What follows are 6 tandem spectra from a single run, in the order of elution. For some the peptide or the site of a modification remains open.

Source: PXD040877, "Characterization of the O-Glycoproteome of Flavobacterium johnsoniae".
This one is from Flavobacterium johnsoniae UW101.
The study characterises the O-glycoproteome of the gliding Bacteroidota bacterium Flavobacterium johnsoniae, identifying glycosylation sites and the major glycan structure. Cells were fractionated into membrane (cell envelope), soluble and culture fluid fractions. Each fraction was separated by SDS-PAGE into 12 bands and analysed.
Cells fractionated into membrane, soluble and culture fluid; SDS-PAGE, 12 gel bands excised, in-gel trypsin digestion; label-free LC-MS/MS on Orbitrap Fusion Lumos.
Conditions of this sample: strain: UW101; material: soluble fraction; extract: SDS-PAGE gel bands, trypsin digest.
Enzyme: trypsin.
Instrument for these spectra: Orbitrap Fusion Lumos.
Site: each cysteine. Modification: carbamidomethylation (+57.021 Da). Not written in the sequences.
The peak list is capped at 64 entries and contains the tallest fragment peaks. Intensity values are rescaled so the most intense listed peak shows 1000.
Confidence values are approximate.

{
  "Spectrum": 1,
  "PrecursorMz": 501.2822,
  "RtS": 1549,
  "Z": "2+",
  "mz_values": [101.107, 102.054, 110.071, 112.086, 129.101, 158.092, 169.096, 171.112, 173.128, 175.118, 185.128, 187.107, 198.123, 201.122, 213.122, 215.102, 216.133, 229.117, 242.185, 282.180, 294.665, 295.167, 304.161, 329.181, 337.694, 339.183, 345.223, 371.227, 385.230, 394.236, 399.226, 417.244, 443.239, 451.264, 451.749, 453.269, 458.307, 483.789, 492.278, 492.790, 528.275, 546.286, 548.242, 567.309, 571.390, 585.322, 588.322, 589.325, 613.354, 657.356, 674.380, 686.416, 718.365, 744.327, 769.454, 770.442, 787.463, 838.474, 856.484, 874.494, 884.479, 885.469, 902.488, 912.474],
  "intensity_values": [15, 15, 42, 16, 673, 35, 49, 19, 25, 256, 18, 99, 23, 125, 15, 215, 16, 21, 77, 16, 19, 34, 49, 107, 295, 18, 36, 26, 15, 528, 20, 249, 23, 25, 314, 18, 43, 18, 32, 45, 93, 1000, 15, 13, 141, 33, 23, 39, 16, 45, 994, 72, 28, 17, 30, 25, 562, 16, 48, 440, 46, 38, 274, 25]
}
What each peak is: 101.107 (immonium K), 102.054 (immonium E), 112.086 (immonium R-NH3), 158.092 (y1-NH3), 175.118 (y1), 187.107 (a2), 201.122 (internal DI-CO), 215.102 (b2), 229.117 (internal DI), 242.185 (internal IK), 304.161 (y2), 329.181 (y5-NH3^2+), 337.694 (y5^2+), 371.227 (internal IKE), 385.230 (y6-H2O^2+), 394.236 (y6^2+), 417.244 (y3), 443.239 (y7-NH3^2+), 451.749 (y7^2+), 492.278 (parent-H2O^2+), 528.275 (y4-H2O), 546.286 (y4), 567.309 (b5-H2O), 585.322 (b5), 657.356 (y5-NH3), 674.380 (y5), 769.454 (y6-H2O), 770.442 (y6-NH3), 787.463 (y6), 884.479 (y7-H2O), 885.469 (y7-NH3), 902.488 (y7)
Leading candidate: VDIKELER
Est. probability: 0.99
Mods: none; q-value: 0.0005; Neutral mass: 1000.550 Da; Termini: one end was not made by the enzyme

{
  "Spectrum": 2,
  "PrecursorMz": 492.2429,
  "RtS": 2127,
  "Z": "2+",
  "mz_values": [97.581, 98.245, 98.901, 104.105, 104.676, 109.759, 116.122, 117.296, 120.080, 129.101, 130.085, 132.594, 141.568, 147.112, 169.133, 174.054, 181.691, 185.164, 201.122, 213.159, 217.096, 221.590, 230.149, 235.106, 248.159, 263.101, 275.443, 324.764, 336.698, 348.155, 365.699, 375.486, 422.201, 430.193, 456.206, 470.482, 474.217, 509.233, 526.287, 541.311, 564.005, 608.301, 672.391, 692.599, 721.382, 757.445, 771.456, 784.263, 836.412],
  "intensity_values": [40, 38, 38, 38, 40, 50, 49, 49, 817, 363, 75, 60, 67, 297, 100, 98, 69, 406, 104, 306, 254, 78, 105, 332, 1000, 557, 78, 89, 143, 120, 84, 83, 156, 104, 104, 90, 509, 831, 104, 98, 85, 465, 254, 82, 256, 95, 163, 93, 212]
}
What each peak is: 120.080 (immonium F), 129.101 (y1-H2O), 130.085 (y1-NH3), 147.112 (y1), 185.164 (internal LV-CO), 213.159 (internal LV), 235.106 (a2), 263.101 (b2), 348.155 (y2-NH3), 422.201 (y3), 509.233 (y4), 608.301 (y5), 721.382 (y6), 836.412 (y7)
Leading candidate: FDLVSGW[+31.9898]K
Est. probability: 0.90
Mods: dioxidation on W7; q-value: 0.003; Neutral mass: 982.471 Da

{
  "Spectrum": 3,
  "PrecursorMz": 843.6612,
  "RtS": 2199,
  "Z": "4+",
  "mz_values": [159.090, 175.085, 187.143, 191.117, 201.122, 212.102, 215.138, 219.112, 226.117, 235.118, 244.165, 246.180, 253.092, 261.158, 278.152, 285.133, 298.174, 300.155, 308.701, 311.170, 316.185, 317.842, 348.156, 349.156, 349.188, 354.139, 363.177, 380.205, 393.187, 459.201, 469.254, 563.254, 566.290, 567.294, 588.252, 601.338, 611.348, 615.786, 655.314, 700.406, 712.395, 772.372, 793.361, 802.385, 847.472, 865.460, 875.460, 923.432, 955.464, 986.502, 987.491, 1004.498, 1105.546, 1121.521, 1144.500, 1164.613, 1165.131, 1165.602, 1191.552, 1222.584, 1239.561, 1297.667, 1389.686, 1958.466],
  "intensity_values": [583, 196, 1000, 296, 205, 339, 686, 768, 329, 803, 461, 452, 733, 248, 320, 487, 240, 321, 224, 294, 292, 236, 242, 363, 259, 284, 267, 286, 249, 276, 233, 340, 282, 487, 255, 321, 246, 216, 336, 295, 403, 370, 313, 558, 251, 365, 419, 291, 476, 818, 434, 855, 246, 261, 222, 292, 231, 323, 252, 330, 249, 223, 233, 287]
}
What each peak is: 159.090 (immonium W), 187.143 (a2), 215.138 (b2), 246.180 (y2), 298.174 (b3-H2O), 311.170 (internal PNV), 316.185 (b3), 354.139 (internal THD), 469.254 (internal HFIA), 563.254 (internal PNVHD), 588.252 (internal TW[+15.9949]HF), 611.348 (y5), 655.314 (b5), 712.395 (y6), 802.385 (b6), 875.460 (y7), 986.502 (b8), 1004.498 (y8), 1389.686 (y12)
Leading candidate: TLTW[+15.9949]HFIAPNVHDFTWAADKEYTHDIVK
Est. probability: 0.35
Other contenders: something else (confidence 0.65)
Neutral mass: 3370.616 Da

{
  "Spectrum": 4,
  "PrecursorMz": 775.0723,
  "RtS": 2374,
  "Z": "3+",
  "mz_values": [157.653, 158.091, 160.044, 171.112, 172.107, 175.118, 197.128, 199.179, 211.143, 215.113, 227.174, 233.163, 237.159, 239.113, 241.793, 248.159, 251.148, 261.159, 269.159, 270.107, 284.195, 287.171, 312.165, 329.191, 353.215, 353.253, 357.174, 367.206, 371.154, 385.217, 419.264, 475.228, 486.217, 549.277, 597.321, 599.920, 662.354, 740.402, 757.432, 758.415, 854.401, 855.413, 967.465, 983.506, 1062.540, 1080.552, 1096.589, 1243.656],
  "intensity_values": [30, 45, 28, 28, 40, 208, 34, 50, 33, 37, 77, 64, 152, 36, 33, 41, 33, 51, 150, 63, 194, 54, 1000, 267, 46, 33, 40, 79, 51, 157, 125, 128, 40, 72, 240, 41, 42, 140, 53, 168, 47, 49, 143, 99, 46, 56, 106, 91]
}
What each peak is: 237.159 (b2-NH3), 248.159 (y2), 270.107 (internal DPG), 353.253 (b3), 357.174 (internal DQL), 367.206 (y3-H2O), 371.154 (internal PGDT), 385.217 (y3), 475.228 (b9-H2O^2+), 486.217 (internal LEDQ), 597.321 (b5), 967.465 (b9), 983.506 (y8), 1062.540 (b10-H2O), 1080.552 (b10), 1096.589 (y9), 1243.656 (y10)
Leading candidate: [+26.0157]-VKVEDPGDTLFLEDQLIHTK
Est. probability: 0.35
Other contenders: something else (confidence 0.65)
Neutral mass: 2322.195 Da

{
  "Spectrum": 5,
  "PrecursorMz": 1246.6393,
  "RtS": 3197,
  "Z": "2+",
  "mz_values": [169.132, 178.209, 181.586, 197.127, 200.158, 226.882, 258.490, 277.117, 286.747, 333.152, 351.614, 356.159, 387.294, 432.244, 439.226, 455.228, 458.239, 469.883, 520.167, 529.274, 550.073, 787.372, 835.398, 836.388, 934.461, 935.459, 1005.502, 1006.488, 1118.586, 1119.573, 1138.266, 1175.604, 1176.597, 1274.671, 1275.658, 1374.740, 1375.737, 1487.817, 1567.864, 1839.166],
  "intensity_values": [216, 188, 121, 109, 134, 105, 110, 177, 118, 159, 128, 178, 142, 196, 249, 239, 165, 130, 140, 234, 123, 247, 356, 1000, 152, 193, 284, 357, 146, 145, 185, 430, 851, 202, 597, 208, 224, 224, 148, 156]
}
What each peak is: 169.132 (internal PV-CO), 197.127 (internal PV), 277.117 (b2), 333.152 (internal FNA), 356.159 (b3-H2O), 439.226 (y3), 455.228 (b4-H2O), 458.239 (internal PVFN), 529.274 (internal PVFNA), 787.372 (b7-H2O), 836.388 (y8), 935.459 (y9), 1006.488 (y10), 1119.573 (y11), 1176.597 (y12), 1275.658 (y13), 1374.740 (y14), 1375.737 (y14 isotope), 1487.817 (y15)
Leading candidate: EFPVFNAAELVVGIAVPGAGN[+0.9840]YTR
Est. probability: 0.85
Other contenders: something else (confidence 0.15)
Mods: deamidation on N21; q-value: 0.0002; Neutral mass: 2491.264 Da

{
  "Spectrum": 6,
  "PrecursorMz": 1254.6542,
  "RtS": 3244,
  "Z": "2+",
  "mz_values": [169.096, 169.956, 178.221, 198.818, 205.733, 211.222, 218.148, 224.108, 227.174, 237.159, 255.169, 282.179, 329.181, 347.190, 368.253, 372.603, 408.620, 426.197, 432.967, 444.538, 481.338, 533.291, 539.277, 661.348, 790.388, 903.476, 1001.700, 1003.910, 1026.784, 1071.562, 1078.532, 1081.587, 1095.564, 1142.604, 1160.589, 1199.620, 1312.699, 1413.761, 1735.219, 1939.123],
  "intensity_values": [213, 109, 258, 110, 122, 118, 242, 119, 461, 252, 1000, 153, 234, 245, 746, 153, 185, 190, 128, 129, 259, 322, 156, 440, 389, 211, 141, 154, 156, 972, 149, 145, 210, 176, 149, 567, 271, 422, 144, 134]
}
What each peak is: 169.096 (internal AP), 218.148 (y2), 227.174 (a2), 237.159 (b2-H2O), 255.169 (b2), 282.179 (internal PAI), 329.181 (y3-H2O), 347.190 (y3), 368.253 (b3), 481.338 (b4), 533.291 (y5), 539.277 (internal PAIEGA), 661.348 (y7), 790.388 (y8), 903.476 (y9), 1071.562 (y11), 1078.532 (b10-NH3), 1095.564 (b10), 1142.604 (y12), 1199.620 (y13), 1312.699 (y14), 1413.761 (y15)
Leading candidate: [+42.0106]-VLLLDDNGNVTLGAPAIEGASVEAK
Est. probability: 0.85
Other contenders: something else (confidence 0.15)
Mods: acetylation on the N-terminus; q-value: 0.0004; Neutral mass: 2507.294 Da